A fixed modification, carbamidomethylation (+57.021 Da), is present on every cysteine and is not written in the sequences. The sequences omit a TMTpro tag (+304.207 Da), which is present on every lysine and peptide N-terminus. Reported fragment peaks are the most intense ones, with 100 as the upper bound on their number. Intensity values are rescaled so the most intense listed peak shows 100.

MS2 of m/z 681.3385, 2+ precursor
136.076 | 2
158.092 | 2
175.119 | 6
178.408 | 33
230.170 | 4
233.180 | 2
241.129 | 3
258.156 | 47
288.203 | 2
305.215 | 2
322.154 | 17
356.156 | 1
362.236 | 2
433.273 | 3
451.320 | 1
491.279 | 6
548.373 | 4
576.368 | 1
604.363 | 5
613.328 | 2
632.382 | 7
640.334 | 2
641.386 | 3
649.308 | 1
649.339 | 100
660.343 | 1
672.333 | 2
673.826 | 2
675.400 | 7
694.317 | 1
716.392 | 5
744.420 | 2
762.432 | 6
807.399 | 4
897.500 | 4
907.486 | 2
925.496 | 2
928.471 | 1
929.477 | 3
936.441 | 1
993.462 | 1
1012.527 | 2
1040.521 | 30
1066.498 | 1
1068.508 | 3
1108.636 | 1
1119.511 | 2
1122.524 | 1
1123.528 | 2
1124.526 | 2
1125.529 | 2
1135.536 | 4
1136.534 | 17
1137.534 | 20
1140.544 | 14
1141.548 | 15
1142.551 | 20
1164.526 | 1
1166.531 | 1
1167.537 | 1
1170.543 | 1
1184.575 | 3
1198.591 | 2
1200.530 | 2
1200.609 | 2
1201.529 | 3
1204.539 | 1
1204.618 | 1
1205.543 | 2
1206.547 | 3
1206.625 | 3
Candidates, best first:
  GELASYDM[+15.9949]R: 99%
Molecular formula: C51[13C]7H93N13[15N]2O20S
Monoisotopic mass: 1360.6618 Da
Matched intensity: 55%
Bonds covered: 8 of 8
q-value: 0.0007
Organism: Homo sapiens
Measured neutral mass: 1360.662 Da
Matched peaks: imm(Y) (136.076), y1-NH3 (158.092), y1 (175.119), y2-CH4SO (258.156), tag ion (305.215), y2 (322.154), b1 (362.236), b2 (491.279), a3 (576.368), b3 (604.363), prec-CH4SO 2+ (649.339), prec-H2O 2+ (672.333), b4 (675.400), y6-CH4SO (694.317), b5-H2O (744.420), b5 (762.432), y7-CH4SO (807.399), a6 (897.500), b6-H2O (907.486), b6 (925.496), y8-CH4SO (936.441), a7 (1012.527), b7 (1040.521)

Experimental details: The sample derives from Homo sapiens. The sample: strain: HCT116; material: cell lysate; extract: soluble fraction after 48-58 °C heat gradient; multiplexed treatments: water control, O-acetyl-ADP-ribose, ADP-ribose, nicotinamide, NAD, AMP (1 mM each). Proteins were cut into peptides with trypsin. The peptide ions were fragmented by HCD; the mass spectrometer was Orbitrap Fusion Lumos.